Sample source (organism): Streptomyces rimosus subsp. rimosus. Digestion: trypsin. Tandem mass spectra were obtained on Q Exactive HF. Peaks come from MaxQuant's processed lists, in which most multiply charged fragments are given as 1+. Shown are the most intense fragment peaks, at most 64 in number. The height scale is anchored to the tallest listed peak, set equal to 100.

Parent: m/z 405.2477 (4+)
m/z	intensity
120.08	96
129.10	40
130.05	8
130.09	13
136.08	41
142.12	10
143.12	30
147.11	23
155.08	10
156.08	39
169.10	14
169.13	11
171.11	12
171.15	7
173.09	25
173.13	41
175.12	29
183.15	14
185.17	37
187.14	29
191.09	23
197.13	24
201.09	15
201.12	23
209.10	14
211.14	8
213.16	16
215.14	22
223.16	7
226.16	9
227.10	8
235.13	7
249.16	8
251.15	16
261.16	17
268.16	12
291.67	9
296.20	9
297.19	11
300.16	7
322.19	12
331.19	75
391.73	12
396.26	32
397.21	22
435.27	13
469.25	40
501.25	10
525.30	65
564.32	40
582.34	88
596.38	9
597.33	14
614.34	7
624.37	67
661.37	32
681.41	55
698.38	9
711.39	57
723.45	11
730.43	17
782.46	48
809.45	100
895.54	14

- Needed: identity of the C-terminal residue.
  K = lysine.

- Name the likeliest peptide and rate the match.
  KPAVEVVLTVLHAGGK (confidence 99%)

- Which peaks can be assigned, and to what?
  147.11: y1
261.16: y3
469.25: y5
235.13: y5^2
582.34: y6
291.67: y6^2
681.41: y7
782.46: y8
391.73: y8^2
895.54: y9
226.16: b2
297.19: b3
396.26: b4
525.30: b5
624.37: b6
723.45: b7
129.10: y1-18
130.09: y1-17
596.38: a6
300.16: int AVE
322.19: int LHA
397.21: int PAVE

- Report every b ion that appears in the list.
  b2, b3, b4, b5, b6 and b7.